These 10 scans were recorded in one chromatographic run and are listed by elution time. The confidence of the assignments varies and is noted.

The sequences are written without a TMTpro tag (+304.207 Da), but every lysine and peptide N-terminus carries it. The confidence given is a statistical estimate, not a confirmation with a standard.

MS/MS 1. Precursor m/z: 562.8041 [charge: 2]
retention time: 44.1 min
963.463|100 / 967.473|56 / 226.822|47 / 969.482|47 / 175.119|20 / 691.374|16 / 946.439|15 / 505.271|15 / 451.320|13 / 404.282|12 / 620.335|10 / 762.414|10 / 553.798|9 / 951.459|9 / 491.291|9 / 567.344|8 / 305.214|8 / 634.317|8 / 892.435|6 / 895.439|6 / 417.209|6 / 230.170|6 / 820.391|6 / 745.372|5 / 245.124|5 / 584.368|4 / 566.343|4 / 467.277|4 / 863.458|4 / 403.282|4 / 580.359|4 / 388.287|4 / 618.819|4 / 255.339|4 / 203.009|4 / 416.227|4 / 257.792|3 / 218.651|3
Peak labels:
175.12	y1
245.12	y2-NH3
305.21	tag ion
416.23	y4-H2O
417.21	y4-NH3
491.29	b1
505.27	y5
553.80	parent-H2O^2
620.34	b2
634.32	y6
691.37	b3
762.41	b4
863.46	b5
Leading candidate: WEAATSR (high)
Chemical formula: C43[13C]7H78N12[15N]2O15
Intensity explained: 24%
Protein match: Proline iminopeptidase (pip, Q6MHR0)
Taxon: Bdellovibrio bacteriovorus

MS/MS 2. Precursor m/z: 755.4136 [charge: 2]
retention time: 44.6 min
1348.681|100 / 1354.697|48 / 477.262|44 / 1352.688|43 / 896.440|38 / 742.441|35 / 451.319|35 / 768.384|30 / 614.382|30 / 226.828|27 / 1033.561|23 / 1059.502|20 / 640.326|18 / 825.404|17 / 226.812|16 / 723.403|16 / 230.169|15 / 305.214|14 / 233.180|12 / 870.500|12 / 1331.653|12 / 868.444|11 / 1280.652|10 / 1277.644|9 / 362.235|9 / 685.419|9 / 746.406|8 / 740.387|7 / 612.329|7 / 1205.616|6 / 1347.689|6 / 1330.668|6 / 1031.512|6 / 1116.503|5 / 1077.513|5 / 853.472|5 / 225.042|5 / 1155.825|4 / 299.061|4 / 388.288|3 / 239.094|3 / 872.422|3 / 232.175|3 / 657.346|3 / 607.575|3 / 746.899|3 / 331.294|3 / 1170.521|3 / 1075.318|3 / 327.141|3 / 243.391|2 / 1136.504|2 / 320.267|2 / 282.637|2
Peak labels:
305.21	tag ion
362.24	b1
451.32	y1
477.26	b2
612.33	a3
614.38	y2
640.33	b3
685.42	y3
740.39	a4
742.44	y4
746.41	parent-H2O^2
746.90	parent-NH3^2
768.38	b4
825.40	b5
853.47	y5-NH3
868.44	a6
870.50	y5
896.44	b6
1031.51	a7
1033.56	y6
1059.50	b7
Leading candidate: GDYQGAYK (high)
Chemical formula: C56[13C]14H106N12[15N]4O20
Intensity explained: 49%
Protein match: Soluble lytic murein transglycosylase (Bd2711, Q6MJQ8)
Taxon: Bdellovibrio bacteriovorus

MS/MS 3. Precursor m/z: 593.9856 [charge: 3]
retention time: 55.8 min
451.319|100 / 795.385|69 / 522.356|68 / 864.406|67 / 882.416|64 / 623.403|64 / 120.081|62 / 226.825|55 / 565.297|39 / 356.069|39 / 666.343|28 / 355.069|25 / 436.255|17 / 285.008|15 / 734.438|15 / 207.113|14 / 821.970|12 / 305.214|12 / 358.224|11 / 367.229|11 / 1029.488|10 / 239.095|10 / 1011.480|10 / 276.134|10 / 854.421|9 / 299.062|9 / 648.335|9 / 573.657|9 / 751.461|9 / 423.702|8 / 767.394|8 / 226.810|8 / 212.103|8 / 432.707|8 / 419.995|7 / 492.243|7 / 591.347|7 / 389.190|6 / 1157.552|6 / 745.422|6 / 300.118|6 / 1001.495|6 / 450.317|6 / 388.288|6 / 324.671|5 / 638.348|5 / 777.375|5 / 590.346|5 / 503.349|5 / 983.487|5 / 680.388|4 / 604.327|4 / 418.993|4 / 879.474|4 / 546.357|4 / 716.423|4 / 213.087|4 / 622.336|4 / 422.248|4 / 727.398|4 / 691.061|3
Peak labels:
120.08	F immonium
276.13	internal FQ
305.21	tag ion
367.23	y4-H2O^2
436.26	b1
451.32	y1
522.36	y2
565.30	b2
623.40	y3
638.35	a3
648.34	b3-H2O
666.34	b3
734.44	y4-NH3
751.46	y4
767.39	a4
777.38	b4-H2O
795.39	b4
854.42	a5
864.41	b5-H2O
882.42	b5
1001.50	a6
1011.48	b6-H2O
1029.49	b6
1157.55	b7
Leading candidate: METESFQTAK (high)
Chemical formula: C65[13C]14H128N14[15N]4O25S
Intensity explained: 67%
Protein match: Uncharacterized protein (Bd2110, Q6MLA5)
Taxon: Bdellovibrio bacteriovorus

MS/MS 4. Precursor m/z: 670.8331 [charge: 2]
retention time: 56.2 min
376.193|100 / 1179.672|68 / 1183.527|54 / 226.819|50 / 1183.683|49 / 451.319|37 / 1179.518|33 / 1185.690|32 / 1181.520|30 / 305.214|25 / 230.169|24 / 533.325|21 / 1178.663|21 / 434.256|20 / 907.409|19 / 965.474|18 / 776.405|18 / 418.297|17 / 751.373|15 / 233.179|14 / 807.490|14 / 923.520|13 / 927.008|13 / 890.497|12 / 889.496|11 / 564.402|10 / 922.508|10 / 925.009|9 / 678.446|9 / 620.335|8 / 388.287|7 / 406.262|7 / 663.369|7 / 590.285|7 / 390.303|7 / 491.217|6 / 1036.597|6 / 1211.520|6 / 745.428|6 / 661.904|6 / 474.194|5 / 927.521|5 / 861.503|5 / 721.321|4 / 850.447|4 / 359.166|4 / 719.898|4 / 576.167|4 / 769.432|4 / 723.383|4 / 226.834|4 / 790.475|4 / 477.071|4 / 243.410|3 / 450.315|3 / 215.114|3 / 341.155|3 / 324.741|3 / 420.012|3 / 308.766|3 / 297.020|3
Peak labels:
215.11	y2-NH3
305.21	tag ion
359.17	y4-NH3
376.19	y4
406.26	a1
434.26	b1
474.19	y5-NH3
491.22	y5
590.29	y6
620.34	b2
721.32	y7
723.38	a3
751.37	b3
850.45	b4
907.41	y8
965.47	b5
Leading candidate: EWMVDGSGR (high)
Chemical formula: C51[13C]7H90N14[15N]2O18S
Intensity explained: 27%
Protein match: Uncharacterized protein (B9G79_04600, A0A1Z3N611)
Taxon: Bdellovibrio bacteriovorus

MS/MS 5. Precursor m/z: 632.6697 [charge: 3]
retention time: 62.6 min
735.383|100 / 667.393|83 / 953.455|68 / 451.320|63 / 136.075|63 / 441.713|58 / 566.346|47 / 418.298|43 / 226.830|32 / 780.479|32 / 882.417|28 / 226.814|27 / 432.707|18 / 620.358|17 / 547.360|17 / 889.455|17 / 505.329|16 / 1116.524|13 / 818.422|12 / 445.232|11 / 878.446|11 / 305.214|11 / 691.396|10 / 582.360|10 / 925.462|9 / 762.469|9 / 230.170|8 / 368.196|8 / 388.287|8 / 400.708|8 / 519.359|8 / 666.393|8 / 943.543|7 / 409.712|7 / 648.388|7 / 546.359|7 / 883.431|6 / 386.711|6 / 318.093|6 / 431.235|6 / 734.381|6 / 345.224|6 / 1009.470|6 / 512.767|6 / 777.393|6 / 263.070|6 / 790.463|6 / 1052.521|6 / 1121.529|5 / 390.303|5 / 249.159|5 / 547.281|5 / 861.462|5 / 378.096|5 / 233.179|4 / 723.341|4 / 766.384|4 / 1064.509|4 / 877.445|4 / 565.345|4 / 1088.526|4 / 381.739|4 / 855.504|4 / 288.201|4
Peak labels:
136.08	Y immonium
263.07	internal DM[+15.9949]
305.21	tag ion
318.09	internal SDD
378.10	internal DDM[+15.9949]
381.74	y4-H2O^2
390.30	a1
418.30	b1
451.32	y1
505.33	b2
566.35	y2
620.36	b3
667.39	y3
735.38	b4
762.47	y4-H2O
780.48	y4
818.42	b5-CH4SO
882.42	b5
889.46	b6-CH4SO
925.46	a6
943.54	y5
953.46	b6
1052.52	b7-CH4SO
1088.53	a7
1116.52	b7
Leading candidate: ISDDM[+15.9949]AYLTDK (high)
Chemical formula: C70[13C]14H136N14[15N]4O28S
Intensity explained: 64%
Protein match: ABC-type organic solvent resistance transport system substrate-bindin protein (Bd3803, Q6MGW6)
Taxon: Bdellovibrio bacteriovorus

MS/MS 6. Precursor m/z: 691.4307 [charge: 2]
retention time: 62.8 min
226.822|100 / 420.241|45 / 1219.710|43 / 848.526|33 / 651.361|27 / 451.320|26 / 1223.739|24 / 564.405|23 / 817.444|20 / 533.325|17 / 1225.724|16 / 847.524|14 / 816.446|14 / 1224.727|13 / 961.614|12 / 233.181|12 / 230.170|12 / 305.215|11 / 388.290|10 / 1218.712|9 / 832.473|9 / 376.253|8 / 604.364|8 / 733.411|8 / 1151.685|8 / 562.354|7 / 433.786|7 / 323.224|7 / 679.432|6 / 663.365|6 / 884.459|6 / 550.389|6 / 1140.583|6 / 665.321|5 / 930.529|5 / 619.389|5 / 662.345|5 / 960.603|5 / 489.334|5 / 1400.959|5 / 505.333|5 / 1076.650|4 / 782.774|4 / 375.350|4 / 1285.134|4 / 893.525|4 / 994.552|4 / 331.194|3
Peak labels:
305.22	tag ion
376.25	b1
451.32	y1
489.33	b2
550.39	y2
604.36	b3
733.41	b4
832.47	b5
893.53	y5
Leading candidate: ALDEVVK (medium); alternatively AIDDLVK (very low)

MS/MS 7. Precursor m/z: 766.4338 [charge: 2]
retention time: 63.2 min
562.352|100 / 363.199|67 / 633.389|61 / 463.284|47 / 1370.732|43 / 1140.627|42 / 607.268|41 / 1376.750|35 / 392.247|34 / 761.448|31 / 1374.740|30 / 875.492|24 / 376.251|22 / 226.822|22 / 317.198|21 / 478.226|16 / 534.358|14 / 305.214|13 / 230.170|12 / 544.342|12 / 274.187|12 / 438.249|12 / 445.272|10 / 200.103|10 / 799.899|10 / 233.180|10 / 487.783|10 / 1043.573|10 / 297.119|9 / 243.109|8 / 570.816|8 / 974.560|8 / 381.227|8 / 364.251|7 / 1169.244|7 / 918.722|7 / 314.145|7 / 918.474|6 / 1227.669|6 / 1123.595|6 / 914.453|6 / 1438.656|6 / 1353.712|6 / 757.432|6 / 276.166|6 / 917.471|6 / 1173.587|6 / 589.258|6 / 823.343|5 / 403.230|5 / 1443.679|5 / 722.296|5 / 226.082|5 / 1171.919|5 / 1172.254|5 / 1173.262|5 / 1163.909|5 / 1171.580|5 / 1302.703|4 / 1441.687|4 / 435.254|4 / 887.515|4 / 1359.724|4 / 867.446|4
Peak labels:
274.19	y2
305.21	tag ion
364.25	a1
392.25	b1
403.23	y3
570.82	y10^2
757.43	parent-H2O^2
887.52	b6
1043.57	y9
1123.60	y10-NH3
1140.63	y10
Leading candidate: SPPSLTLEEVR (fairly high)
Chemical formula: C61[13C]7H115N15[15N]2O22
Intensity explained: 15%
Protein match: Predicted permease YjgP/YjgQ family (Bd2471, Q6MKD0)
Taxon: Bdellovibrio bacteriovorus

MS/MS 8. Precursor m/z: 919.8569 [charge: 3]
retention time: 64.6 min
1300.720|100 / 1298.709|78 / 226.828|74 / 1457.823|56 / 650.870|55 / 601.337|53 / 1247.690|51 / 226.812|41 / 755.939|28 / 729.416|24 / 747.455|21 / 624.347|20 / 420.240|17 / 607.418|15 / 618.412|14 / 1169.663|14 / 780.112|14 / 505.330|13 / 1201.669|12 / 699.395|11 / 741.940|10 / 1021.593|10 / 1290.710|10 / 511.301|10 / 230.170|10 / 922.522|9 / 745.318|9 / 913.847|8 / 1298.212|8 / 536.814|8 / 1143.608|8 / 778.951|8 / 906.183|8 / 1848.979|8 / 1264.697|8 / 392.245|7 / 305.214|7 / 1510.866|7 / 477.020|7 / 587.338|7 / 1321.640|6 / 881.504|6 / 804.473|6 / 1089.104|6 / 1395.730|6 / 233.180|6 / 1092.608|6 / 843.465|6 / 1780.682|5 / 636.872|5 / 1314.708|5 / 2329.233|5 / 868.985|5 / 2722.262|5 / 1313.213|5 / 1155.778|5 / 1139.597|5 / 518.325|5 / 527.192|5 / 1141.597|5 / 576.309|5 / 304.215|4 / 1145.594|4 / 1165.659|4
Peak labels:
304.22	y2^2
305.21	tag ion
392.25	a1
420.24	b1
511.30	y6^2
536.81	b4^2
601.34	b5^2
607.42	y2
624.35	y8^2
650.87	b6^2
699.40	b7^2
729.42	y10^2
755.94	b8^2
778.95	y11^2
780.11	y15^3
804.47	b9^2
843.47	y12^2
868.99	b10^2
913.85	parent-H2O^3
922.52	y5
1021.59	y6
1169.66	y15^2
1201.67	b5
1247.69	y8
1300.72	b6
1457.82	y10
1510.87	b8
1848.98	y13
Leading candidate: DGKYEVPLPEVGEEKR (high)
Chemical formula: C105[13C]21H204N24[15N]6O37
Intensity explained: 57%
Protein match: 2-methylcitrate dehydratase (Bd2500, Q6MKA6)
Taxon: Bdellovibrio bacteriovorus

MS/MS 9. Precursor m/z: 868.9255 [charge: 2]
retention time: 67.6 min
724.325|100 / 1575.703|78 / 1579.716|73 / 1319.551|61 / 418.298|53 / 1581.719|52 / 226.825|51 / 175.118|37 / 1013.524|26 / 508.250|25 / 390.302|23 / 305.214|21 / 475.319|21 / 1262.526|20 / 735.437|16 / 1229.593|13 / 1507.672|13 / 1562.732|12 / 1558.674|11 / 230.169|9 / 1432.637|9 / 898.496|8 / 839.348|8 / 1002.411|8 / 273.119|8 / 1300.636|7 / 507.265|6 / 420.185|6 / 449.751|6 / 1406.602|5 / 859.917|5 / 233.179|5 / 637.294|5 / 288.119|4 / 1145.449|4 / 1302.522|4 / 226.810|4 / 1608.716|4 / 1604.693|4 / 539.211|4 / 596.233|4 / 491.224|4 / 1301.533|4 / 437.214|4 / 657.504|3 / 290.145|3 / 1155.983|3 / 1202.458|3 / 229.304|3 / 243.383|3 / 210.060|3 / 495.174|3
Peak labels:
175.12	y1
273.12	y2-NH3
288.12	internal SEA
290.15	y2
305.21	tag ion
390.30	a1
418.30	b1
437.21	y3
475.32	b2
491.22	y4-NH3
495.17	internal YDSE
508.25	y4
539.21	internal PYYD
637.29	y5
724.33	y6
735.44	b4
839.35	y7
859.92	parent-H2O^2
898.50	b5
1002.41	y8
1013.52	b6
1229.59	b8
1262.53	y10
1300.64	b9
1301.53	y11-H2O
1302.52	y11-NH3
1319.55	y11
1562.73	b11
Leading candidate: LGPYYDSEAFDR (high)
Chemical formula: C73[13C]7H114N16[15N]2O25
Intensity explained: 58%
Protein match: Aerobactin siderophore biosynthesis protein iucB (iucB, Q6MMQ1)
Taxon: Bdellovibrio bacteriovorus

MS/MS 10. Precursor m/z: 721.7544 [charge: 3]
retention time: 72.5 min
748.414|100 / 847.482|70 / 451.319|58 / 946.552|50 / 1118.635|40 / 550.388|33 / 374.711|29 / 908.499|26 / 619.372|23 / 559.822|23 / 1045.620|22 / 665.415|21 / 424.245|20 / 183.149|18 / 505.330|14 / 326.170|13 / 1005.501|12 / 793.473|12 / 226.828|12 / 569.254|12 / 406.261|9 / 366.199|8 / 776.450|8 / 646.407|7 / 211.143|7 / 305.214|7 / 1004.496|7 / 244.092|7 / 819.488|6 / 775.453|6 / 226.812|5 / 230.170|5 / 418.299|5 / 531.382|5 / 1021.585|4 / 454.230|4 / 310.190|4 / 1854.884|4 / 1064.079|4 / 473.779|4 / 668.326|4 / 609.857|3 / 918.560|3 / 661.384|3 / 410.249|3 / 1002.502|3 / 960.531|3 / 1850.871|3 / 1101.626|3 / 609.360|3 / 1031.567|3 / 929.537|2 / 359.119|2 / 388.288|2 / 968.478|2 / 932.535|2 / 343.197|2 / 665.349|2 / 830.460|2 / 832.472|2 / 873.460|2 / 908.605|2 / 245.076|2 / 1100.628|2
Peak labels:
183.15	internal PI-CO
211.14	internal PI
244.09	internal NE
305.21	tag ion
326.17	internal PID
359.12	internal DQD
406.26	b1
451.32	y1
454.23	internal PIDQ
505.33	b2
550.39	y2
559.82	y7^2
569.25	internal PIDQD
609.36	y8^2
609.86	y8^2 M+1
619.37	b3
665.42	y3
668.33	internal PIDQDV
748.41	b4
776.45	y4-NH3
793.47	y4
819.49	a5
830.46	b5-NH3
847.48	b5
908.50	y5
918.56	a6
946.55	b6
1021.59	y6
1045.62	b7
1100.63	y7-H2O
1118.64	y7
Leading candidate: TVNEVVVPIDQDVK (high)
Chemical formula: C84[13C]14H165N19[15N]4O30
Intensity explained: 77%
Protein match: Cytochrome c oxidase subunit 2 (AZI86_08020, A0A150WRA8)
Taxon: Bdellovibrio bacteriovorus

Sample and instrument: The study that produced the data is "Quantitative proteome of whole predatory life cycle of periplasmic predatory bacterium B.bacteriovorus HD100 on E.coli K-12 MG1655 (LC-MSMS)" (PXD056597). Source species: Bdellovibrio bacteriovorus HD100. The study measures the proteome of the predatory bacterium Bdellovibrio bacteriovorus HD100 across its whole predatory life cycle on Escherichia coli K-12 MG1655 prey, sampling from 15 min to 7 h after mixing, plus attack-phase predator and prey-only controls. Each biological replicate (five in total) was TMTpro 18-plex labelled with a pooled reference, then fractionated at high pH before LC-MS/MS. Sample conditions: strain: HD100 and K-12 MG1655; material: cell pellet; genotype: wild type; medium: Ca/HEPES buffer. The enzyme used for digestion was trypsin. Instrument for these spectra: Orbitrap Fusion Lumos.